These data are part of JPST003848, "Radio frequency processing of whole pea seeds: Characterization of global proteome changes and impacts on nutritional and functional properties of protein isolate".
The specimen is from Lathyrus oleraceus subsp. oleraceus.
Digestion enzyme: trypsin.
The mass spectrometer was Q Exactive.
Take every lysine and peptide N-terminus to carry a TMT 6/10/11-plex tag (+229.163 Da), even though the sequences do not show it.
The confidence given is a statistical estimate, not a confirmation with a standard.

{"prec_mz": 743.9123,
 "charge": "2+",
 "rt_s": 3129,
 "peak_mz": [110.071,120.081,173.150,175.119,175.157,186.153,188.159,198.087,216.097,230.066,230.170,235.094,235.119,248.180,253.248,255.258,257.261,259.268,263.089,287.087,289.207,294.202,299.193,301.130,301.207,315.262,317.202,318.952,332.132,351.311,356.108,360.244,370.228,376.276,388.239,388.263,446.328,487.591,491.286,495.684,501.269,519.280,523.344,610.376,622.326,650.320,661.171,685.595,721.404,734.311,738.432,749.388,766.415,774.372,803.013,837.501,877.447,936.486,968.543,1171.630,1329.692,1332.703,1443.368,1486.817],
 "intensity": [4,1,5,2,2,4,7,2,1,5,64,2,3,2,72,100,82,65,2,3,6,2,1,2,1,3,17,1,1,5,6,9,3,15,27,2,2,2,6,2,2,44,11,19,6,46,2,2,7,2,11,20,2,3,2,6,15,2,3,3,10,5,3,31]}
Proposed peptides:
1. SAMMVQSFK - firm
Modified residues: only the fixed ones
Formula: C60[13C]8H113N13[15N]2O17S2
Theoretical neutral mass: 1485.8089 Da
Matched intensity: 46%
Protein match: Oil body-associated protein 2A (KIW84_015179, A0A9D5BQ22)
Organism: Pisum sativum
Neutral mass: 1485.810 Da
Annotated peaks: whole tag 230.17 | b4 650.32 | b3 519.28 | precursor 1486.82 | b2 388.24 | b5 749.39 | y3 610.38 | b1 317.20 | y1 376.28 | b6 877.45 | y4 738.43 | y2 523.34 | a2 360.24 | y4-NH3 721.40 | a1 289.21 | a4 622.33 | a3 491.29 | y5 837.50 | y6 968.54 | b2-H2O 370.23 | b3-H2O 501.27 | imm(F) 120.08